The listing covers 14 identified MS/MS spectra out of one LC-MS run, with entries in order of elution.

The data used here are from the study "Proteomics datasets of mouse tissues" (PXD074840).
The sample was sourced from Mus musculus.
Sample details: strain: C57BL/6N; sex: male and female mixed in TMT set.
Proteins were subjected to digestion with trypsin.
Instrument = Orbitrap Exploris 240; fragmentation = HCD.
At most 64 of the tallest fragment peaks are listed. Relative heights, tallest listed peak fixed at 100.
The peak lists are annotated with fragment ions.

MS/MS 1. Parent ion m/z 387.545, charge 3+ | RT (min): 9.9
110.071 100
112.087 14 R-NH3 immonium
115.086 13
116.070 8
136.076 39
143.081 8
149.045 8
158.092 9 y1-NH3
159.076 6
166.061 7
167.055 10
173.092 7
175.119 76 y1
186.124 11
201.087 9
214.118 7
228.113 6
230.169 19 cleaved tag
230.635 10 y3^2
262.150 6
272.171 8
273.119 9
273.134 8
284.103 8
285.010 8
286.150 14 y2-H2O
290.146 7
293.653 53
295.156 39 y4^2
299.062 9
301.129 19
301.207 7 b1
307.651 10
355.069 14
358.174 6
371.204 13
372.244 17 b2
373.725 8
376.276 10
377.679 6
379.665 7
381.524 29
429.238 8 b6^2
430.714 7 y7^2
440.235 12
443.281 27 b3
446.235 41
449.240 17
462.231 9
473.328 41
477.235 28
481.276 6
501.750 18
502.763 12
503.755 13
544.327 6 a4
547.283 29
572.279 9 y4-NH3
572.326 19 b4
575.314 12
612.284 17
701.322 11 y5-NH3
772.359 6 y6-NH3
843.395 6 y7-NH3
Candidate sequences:
- [TMT6plex]-AAAEERER (confidence 0.99)
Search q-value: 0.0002
From protein: Caldesmon 1 (Cald1, E9QA15)
Species: Mus musculus
Measured neutral mass: 1159.613 Da
Order taken from the database: none

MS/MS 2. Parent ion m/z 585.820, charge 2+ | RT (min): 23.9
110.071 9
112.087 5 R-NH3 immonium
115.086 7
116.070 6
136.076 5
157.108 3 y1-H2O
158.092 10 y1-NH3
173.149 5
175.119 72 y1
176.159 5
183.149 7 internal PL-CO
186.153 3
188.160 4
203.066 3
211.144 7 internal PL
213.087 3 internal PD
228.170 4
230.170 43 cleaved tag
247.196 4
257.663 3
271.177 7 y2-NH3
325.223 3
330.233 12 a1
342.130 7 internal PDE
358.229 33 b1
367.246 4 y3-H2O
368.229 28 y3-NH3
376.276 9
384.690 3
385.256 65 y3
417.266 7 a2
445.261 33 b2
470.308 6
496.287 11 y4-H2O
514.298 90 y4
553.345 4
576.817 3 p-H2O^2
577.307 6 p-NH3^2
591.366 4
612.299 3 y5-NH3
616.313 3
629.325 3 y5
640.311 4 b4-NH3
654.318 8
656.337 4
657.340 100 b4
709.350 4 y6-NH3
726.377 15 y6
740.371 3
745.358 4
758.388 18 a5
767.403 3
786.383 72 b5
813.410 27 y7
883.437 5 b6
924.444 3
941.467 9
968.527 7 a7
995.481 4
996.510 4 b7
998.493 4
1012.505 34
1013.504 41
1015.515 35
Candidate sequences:
- [TMT6plex]-QSPDEPLR (confidence 0.99)
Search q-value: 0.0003
From protein: TAR DNA-binding protein 43 (Tardbp, Q921F2)
Species: Mus musculus
Measured neutral mass: 1169.625 Da
Order taken from the database: none

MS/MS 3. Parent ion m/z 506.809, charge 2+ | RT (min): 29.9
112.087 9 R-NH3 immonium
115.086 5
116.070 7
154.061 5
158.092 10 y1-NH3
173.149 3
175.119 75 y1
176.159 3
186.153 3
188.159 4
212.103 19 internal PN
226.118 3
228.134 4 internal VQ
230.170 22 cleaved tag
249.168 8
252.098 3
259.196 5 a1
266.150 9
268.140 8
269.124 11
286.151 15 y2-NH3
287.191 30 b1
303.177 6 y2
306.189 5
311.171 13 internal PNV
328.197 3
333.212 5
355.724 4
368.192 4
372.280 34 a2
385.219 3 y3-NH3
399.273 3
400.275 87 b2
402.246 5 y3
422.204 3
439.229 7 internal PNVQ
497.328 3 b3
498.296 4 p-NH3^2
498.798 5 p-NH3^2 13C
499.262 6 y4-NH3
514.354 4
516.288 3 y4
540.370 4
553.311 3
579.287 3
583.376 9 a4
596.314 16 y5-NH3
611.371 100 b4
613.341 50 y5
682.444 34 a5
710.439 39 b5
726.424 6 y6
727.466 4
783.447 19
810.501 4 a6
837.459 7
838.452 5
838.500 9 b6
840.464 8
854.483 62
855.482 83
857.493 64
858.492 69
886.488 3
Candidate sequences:
- [TMT6plex]-GLPNVQR (confidence 0.99)
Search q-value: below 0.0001
From protein: Isocitrate dehydrogenase [NADP] cytoplasmic (Idh1, O88844)
Species: Mus musculus
Measured neutral mass: 1011.603 Da
Order taken from the database: none

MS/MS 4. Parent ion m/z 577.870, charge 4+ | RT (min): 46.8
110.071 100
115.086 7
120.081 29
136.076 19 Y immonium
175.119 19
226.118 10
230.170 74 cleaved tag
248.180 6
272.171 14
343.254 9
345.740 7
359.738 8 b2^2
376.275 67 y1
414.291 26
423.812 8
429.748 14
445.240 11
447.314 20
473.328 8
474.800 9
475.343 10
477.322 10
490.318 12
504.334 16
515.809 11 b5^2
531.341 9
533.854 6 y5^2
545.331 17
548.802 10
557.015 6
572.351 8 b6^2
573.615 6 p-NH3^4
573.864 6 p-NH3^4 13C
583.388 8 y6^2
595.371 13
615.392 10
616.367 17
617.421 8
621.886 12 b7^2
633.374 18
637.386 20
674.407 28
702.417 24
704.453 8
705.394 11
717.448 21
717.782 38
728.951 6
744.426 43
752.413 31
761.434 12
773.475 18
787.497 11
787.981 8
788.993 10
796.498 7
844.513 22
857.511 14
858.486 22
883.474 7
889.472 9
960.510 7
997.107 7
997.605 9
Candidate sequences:
- [TMT6plex]-MK[TMT6plex]PNTLVIGYK[TMT6plex]K[TMT6plex] (confidence 0.99)
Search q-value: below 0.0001
From protein: Solute carrier family 12 member 1 (Slc12a1, P55014)
Species: Mus musculus
Measured neutral mass: 2307.451 Da
Order taken from the database: M1-K2, P3-T5, I8-K11

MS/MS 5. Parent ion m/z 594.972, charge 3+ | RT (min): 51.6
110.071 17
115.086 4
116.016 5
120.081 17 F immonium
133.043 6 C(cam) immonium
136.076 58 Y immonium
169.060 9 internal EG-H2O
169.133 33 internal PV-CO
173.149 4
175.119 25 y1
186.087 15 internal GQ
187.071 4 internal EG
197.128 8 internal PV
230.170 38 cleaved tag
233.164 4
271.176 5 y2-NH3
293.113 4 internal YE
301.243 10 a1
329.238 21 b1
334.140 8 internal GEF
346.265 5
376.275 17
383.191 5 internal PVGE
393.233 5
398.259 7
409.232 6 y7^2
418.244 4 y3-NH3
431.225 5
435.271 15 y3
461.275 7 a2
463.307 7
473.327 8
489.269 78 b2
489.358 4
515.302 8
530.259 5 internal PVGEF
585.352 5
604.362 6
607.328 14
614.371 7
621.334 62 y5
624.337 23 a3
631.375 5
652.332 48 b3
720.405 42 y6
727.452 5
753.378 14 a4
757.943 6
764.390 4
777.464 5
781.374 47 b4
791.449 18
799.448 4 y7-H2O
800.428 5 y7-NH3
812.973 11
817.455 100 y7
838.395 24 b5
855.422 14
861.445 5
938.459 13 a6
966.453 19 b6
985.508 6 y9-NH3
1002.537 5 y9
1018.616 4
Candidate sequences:
- [TMT6plex]-VC[Carbamidomethyl]YEGQPVGEFIR (confidence 0.99)
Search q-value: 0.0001
From protein: Glycerol-3-phosphate dehydrogenase [NAD(+)], cytoplasmic (Gpd1, P13707)
Species: Mus musculus
Measured neutral mass: 1781.894 Da
Order taken from the database: G9-E10, F11-I12

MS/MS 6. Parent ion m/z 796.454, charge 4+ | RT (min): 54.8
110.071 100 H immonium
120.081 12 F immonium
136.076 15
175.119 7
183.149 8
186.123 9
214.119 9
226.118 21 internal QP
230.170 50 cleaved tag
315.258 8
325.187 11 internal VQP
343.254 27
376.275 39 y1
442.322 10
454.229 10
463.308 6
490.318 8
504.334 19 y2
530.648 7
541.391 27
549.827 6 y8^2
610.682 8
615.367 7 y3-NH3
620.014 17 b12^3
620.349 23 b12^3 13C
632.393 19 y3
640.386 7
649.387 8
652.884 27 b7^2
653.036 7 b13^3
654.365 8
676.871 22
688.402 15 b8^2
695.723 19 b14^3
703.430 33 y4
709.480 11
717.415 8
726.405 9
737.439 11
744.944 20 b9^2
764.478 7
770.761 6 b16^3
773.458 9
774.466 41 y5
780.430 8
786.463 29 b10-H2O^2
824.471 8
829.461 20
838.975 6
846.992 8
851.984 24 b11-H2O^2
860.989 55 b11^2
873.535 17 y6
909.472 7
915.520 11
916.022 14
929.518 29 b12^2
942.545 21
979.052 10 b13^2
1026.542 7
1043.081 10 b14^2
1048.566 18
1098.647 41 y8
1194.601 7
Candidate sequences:
- [TMT6plex]-VEQVK[TMT6plex]FDALTMHVQPQVAAQQK[TMT6plex] (confidence 0.99)
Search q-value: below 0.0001
From protein: Villin-1 (Vil1, Q62468)
Species: Mus musculus
Measured neutral mass: 3181.787 Da
Order taken from the database: V1-D7, T10-M11, P15-Q16

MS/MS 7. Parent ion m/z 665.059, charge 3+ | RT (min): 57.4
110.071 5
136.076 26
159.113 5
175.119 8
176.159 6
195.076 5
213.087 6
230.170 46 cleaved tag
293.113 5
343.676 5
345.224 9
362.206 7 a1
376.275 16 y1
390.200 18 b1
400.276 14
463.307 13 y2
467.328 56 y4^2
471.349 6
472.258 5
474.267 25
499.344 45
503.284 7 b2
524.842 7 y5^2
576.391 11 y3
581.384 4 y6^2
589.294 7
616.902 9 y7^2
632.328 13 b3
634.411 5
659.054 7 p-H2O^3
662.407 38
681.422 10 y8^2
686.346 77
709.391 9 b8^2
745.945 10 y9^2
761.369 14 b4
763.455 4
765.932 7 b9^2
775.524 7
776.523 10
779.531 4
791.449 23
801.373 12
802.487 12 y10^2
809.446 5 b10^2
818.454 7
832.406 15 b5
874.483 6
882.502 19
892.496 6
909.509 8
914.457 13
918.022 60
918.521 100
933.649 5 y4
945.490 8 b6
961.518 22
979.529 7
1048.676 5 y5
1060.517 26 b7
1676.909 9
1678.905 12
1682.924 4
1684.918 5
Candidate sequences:
- [TMT6plex]-C[Carbamidomethyl]IEEAIDK[TMT6plex]LSK[TMT6plex] (confidence 0.99)
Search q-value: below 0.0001
Measured neutral mass: 1992.155 Da
Order taken from the database: none

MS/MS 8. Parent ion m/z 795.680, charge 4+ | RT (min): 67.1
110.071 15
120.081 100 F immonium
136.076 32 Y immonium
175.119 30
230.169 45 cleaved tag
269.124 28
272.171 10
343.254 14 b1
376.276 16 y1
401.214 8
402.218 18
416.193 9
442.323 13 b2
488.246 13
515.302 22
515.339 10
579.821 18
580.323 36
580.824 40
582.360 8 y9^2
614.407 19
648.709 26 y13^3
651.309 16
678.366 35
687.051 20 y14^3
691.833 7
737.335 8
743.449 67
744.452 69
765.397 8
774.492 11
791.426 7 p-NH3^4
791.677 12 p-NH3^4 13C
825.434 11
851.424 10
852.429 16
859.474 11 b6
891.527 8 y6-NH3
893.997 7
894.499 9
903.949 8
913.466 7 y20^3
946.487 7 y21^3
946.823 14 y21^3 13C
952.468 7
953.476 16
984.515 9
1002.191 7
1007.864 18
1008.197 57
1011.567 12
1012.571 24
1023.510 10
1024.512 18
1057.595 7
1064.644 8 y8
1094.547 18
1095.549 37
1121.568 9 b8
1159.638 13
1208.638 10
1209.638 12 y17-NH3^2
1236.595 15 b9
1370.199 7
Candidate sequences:
- [TMT6plex]-LVSSENFDDYMK[TMT6plex]EVGVGFATRK[TMT6plex] (confidence 0.90)
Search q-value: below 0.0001
From protein: Fatty acid-binding protein, adipocyte (Fabp4, P04117)
Species: Mus musculus
Measured neutral mass: 3178.691 Da
Order taken from the database: S3-N6, F7-D8, Y10-E13, G15-R21

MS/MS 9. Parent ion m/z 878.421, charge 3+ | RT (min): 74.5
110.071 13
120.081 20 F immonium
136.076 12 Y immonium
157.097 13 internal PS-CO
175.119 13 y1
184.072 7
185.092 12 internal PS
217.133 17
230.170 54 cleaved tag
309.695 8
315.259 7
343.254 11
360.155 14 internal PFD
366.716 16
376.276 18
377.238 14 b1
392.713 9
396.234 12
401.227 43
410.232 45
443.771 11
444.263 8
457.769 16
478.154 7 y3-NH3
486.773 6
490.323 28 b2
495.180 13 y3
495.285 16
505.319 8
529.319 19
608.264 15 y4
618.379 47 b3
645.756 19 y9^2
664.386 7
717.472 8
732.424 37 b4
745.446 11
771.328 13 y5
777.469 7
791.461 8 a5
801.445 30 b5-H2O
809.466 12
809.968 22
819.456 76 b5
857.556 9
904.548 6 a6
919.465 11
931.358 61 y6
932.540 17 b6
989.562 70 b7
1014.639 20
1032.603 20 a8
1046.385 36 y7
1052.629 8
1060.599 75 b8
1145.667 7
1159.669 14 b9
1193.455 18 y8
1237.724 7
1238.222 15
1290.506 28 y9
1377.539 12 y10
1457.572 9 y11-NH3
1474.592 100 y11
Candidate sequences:
- [TMT6plex]-FLQNSLGAVPSPFDC[Carbamidomethyl]YLC[Carbamidomethyl]C[Carbamidomethyl]R (confidence 0.99)
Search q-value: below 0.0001
From protein: Cystathionine gamma-lyase (Cth, Q8VCN5)
Species: Mus musculus
Measured neutral mass: 2632.241 Da
Order taken from the database: none

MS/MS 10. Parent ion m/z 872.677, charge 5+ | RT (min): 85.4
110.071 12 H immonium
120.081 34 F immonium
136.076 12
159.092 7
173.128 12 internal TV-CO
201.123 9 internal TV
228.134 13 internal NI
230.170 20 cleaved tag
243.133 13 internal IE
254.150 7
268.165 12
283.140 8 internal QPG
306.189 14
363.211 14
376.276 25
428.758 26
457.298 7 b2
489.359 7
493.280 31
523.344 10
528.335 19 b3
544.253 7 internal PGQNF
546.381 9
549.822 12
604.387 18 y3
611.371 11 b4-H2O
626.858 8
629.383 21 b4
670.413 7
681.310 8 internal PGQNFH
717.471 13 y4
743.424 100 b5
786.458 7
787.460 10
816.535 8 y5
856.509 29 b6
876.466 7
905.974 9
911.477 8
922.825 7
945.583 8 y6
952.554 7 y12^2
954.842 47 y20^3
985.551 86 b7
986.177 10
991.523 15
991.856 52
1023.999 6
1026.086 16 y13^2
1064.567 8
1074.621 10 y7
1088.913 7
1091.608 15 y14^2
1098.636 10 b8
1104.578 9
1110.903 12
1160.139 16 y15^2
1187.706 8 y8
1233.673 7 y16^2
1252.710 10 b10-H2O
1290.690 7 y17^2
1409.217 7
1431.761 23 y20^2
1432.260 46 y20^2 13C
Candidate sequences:
- [TMT6plex]-LNATNIELATVQPGQNFHMFTK[TMT6plex]EELEEVIK[TMT6plex]DI (confidence 0.99)
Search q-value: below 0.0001
From protein: Proteasome subunit alpha type-5 (Psma5, Q9Z2U1)
Species: Mus musculus
Measured neutral mass: 4358.349 Da
Order taken from the database: L1-N2, A9-Q12, P13-Q15, T21-E24, K30-I32

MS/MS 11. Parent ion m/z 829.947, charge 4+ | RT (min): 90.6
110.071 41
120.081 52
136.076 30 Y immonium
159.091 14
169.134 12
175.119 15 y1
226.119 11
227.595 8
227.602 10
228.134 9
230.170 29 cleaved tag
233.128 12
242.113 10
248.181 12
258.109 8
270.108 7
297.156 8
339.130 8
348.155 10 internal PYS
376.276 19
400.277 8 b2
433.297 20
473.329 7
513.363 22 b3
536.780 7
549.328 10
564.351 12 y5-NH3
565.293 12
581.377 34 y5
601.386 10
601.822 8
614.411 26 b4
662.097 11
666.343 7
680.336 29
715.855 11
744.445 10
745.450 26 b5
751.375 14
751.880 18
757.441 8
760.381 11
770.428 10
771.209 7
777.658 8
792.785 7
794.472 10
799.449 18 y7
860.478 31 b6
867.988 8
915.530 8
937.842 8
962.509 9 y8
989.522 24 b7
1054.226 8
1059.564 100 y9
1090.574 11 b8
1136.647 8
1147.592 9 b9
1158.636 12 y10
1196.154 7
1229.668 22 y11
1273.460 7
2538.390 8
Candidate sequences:
- [TMT6plex]-AVLTMDETGTEAAAATVLLAVPYSMPPIVR (confidence 0.99)
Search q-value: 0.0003
From protein: Serine (or cysteine) peptidase inhibitor, clade A, member 1C (Serpina1c, A0A0R4J0X5)
Species: Mus musculus
Measured neutral mass: 3315.759 Da
Order taken from the database: A1-V2, T10-L19, S24-M25, P26-V29

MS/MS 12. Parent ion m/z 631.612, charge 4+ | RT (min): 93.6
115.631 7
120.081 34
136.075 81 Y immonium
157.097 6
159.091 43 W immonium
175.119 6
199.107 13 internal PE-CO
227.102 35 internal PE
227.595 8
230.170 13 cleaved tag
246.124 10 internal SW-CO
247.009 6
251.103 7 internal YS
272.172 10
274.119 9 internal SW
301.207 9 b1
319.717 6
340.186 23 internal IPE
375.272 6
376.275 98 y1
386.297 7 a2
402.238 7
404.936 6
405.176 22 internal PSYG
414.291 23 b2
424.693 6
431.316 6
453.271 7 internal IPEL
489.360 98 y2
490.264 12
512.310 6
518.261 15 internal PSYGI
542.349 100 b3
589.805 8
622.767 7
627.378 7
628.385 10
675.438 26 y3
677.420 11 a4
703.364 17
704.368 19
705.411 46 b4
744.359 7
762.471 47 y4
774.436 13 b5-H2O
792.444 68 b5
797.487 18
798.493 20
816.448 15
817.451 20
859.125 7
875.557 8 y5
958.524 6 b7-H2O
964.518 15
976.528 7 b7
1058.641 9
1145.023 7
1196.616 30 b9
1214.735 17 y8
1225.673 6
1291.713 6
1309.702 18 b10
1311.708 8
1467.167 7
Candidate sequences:
- [TMT6plex]-ALQYSPSYGIPELLSWLK[TMT6plex] (confidence 0.99)
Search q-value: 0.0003
From protein: Kynurenine/alpha-aminoadipate aminotransferase, mitochondrial (Aadat, Q9WVM8)
Species: Mus musculus
Measured neutral mass: 2522.419 Da
Order taken from the database: P6-S7, Y8-G9, P11-L13

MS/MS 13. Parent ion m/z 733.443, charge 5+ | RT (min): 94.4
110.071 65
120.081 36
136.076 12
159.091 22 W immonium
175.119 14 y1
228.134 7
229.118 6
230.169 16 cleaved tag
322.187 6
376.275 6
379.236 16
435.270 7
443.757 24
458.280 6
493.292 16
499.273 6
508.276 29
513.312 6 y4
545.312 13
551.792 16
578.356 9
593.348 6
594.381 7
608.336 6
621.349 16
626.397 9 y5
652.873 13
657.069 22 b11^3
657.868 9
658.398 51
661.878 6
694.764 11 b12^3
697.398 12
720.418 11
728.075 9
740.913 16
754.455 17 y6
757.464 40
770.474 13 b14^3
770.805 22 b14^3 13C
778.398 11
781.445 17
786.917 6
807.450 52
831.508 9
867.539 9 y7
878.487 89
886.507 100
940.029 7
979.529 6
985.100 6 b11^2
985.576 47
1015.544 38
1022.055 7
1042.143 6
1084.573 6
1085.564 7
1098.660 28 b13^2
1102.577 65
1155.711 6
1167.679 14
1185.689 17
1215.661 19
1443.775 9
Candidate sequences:
- [TMT6plex]-LK[TMT6plex]PEIK[TMT6plex]DVTEQLNLVTTWLQLQIPR (confidence 0.90)
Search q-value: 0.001
From protein: Proteasome activator complex subunit 1 (Psme1, P97371)
Species: Mus musculus
Measured neutral mass: 3662.179 Da
Order taken from the database: L1-Q11, V15-W18, Q22-P24

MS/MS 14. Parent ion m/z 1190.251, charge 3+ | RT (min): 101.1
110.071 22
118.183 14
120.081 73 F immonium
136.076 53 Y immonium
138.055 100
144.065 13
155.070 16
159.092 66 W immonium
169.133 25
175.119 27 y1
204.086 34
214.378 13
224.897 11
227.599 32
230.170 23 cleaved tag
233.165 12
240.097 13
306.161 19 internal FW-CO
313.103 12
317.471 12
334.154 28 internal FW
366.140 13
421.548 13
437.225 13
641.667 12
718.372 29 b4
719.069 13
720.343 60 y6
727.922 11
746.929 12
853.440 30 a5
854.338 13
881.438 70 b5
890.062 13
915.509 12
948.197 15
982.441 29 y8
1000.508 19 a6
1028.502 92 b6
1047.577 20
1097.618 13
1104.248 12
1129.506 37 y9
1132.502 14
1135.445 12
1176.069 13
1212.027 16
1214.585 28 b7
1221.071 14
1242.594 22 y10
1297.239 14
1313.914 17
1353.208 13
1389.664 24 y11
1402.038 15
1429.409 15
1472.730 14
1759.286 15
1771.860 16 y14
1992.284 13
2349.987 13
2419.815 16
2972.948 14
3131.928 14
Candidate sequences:
- [TMT6plex]-STWNYFWQQVLDPVWFLFFDGC[Carbamidomethyl]NLTR (confidence 0.90)
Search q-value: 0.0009
From protein: UbiE1 (Tmt1a, Q1XG79)
Species: Mus musculus
Measured neutral mass: 3567.731 Da
Order taken from the database: S1-N4, Q8-D12, P13-W15, F19-D20, G21-T25